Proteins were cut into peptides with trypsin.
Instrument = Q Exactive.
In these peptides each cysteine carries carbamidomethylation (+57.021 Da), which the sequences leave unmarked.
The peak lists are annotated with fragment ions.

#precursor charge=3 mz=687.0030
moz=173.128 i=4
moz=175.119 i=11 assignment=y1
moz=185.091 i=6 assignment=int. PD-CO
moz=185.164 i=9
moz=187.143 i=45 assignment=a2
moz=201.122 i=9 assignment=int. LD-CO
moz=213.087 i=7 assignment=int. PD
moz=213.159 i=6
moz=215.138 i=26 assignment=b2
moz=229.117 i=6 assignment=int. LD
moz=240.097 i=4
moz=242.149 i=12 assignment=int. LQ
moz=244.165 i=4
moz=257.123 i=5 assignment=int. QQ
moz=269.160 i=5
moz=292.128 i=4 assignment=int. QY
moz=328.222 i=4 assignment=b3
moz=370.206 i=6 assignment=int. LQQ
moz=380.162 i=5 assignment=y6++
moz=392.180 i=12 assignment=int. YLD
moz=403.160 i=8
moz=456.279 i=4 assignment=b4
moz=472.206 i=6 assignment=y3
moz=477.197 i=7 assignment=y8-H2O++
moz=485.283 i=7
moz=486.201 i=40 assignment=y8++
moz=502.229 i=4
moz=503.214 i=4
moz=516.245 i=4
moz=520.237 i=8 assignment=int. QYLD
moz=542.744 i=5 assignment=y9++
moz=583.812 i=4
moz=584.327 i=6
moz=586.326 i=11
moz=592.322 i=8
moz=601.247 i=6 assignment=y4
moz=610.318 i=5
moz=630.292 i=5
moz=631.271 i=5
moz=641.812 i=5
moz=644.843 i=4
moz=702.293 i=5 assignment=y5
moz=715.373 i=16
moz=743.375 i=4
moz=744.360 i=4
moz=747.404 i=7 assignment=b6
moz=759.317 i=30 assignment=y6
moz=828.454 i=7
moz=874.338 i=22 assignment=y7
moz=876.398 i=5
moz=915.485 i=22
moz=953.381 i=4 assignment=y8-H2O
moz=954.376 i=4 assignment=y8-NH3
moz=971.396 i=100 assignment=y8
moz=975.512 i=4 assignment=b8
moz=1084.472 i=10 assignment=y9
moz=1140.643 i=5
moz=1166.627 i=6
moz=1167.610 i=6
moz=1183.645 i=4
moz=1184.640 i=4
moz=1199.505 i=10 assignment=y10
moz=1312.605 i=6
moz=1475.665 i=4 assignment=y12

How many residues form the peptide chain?
Its length is 17 residues.

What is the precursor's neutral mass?
M = (m/z − 1.00728) × 3 = 2057.987 Da.

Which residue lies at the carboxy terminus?
R = arginine.

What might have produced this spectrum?
TLLQQYLDIPDGTECHR (prob. 99%)

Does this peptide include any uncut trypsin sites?
No missed cleavages.

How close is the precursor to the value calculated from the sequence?
From the calculated m/z, 687.0020, an error of +1.5 ppm follows.